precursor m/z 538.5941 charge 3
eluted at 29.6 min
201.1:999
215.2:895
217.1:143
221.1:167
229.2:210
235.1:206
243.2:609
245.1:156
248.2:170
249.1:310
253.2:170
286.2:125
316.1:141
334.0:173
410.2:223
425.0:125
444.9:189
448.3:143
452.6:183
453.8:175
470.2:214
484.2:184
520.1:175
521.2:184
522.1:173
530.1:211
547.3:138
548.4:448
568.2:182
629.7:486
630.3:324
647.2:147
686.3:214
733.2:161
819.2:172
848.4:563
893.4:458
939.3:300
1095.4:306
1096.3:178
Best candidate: LEIYGVC(cam)QEC(cam)SKK
Match confidence: almost certain
Lower-ranked matches: n/a
Calculated mass: 1612.7589 Da
Precursor mass error: +1.0 ppm
Bond coverage: 6 of 12
Protein match: Peroxide operon regulator (perR, P71086)
Residues: 130-142
Neutral mass: 1612.760 Da
Order not shown by the fragments: L1-E2, C7-E9, C10-K13
Annotated peaks: 215.2 [a2], 243.2 [b2], 470.2 [y7++], 520.1 [y8++], 547.3 [b9++], 548.4 [y9++], 629.7 [y10++], 686.3 [y11++], 939.3 [y7], 1095.4 [y9], 1096.3 [y9 M+1]

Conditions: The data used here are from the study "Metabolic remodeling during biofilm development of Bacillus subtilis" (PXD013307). The sample was obtained from Bacillus subtilis subsp. subtilis NCIB 3610 = ATCC 6051 = DSM 10. The sample: strain: NCIB 3610; material: pellicle biofilm cells; time: 28 h. The sample was digested using trypsin. Fragmentation mode: HCD. Fragment masses are of low resolution, good to about 0.5 m/z.